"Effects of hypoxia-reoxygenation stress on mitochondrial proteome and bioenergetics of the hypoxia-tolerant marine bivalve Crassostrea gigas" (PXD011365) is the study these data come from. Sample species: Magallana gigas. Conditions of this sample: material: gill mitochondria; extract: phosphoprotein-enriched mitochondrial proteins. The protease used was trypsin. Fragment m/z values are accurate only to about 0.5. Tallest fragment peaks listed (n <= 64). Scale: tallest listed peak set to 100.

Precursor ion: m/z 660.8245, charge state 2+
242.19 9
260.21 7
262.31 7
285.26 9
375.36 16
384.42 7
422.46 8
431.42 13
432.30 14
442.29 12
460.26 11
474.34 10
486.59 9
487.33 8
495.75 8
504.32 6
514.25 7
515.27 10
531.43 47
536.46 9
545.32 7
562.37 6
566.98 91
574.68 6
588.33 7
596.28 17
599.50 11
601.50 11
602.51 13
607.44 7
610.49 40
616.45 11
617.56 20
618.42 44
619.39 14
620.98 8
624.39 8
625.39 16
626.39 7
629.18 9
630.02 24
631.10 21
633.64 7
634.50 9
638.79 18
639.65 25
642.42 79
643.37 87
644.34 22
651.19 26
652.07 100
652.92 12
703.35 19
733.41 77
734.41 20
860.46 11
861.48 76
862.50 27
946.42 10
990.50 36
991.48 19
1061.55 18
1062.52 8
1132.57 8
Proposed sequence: TSAAEKDNEISR
Certainty: high, 99%
Runners-up: nothing close
Chemical formula: C52H89N17O23
Error: +2.1 ppm
Bond coverage: 10 of 11
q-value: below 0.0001
Peak assignments: 262.31 = y(2) | 375.36 = y(3) | 504.32 = y(4) | 618.42 = y(5) | 733.41 = y(6) | 861.48 = y(7) | 431.42 = y(7)++ | 990.50 = y(8) | 495.75 = y(8)++ | 1061.55 = y(9) | 531.43 = y(9)++ | 1132.57 = y(10) | 566.98 = y(10)++ | 610.49 = y(11)++ | 260.21 = b(3) | 460.26 = b(5) | 588.33 = b(6) | 703.35 = b(7) | 946.42 = b(9) | 487.33 = y(4)-NH3 | 242.19 = b(3)-H2O | 442.29 = b(5)-H2O | 432.30 = a(5) | 652.07 = p-H2O++ | 619.39 = y(5) iso1 | 734.41 = y(6) iso1 | 862.50 = y(7) iso1 | 991.48 = y(8) iso1 | 1062.52 = y(9) iso1